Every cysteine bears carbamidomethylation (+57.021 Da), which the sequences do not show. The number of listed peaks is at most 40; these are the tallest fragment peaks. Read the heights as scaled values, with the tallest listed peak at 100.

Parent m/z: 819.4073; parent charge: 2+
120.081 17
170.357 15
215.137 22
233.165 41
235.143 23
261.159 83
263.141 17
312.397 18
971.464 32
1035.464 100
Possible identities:
1. IFLTQPM[Oxidation]GGDAMNVK | 30%
2. IFLTQPMGGDAM[Oxidation]NVK | 30%
Measured neutral mass: 1636.800 Da
Fragment annotation under the best match:
ion	m/z
y10	1035.464
b2 +IF	261.159
y10-CH4SO	971.464
a2	233.165
int(LT)	215.137
imm F	120.081

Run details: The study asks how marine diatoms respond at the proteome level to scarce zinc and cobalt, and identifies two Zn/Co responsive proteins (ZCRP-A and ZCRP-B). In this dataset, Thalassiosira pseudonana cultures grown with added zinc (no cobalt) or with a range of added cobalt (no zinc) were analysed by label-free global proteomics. Sample details: organism: Thalassiosira pseudonana; strain: CCMP1335; material: whole cells; treatment: zinc added (no cobalt); time: log phase; medium: EDTA-buffered trace metal seawater medium. The protease here was trypsin. The data come from Q Exactive.